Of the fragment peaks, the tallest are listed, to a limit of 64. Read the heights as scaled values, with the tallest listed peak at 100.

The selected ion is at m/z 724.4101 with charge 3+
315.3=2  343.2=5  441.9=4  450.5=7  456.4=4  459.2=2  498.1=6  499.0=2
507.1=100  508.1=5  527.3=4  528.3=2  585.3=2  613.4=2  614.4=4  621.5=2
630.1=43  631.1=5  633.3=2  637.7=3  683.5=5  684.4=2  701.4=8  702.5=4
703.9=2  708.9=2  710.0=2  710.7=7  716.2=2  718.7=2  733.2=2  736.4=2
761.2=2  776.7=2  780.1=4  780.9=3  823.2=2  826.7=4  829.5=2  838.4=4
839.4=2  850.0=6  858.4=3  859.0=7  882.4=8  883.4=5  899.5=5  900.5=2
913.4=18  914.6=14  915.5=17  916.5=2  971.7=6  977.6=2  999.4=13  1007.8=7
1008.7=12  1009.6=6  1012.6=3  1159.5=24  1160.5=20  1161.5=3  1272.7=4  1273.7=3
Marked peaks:
343.2  b1
456.4  b2
507.1  y9^2
527.3  b3
614.4  b4
630.1  y11^2
701.4  y6 or b5
858.4  y16^2
882.4  y8-NH3
883.4  y8-NH3+i
899.5  y8
900.5  y8+i
913.4  b7
999.4  b17^2
1012.6  y9
1159.5  b9
1160.5  b9+i
1272.7  b10
1273.7  b10+i
Ranked matches: {"[+229.1629]-IIASSPDMDLPTVSALRR": "99%"}
Formula: C91[13C]4H164N25[15N]O29S
Theoretical neutral mass: 2170.1983 Da
Precursor mass error: +4.7 ppm
Intensity explained: 60%
Species: Mus musculus

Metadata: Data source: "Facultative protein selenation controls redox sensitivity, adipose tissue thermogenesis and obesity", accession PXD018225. The sample comes from Mus musculus. Proteins were proteolysed with trypsin. Instrument: LTQ Orbitrap Velos, CID. Expect fragment mass errors of up to 0.5 m/z.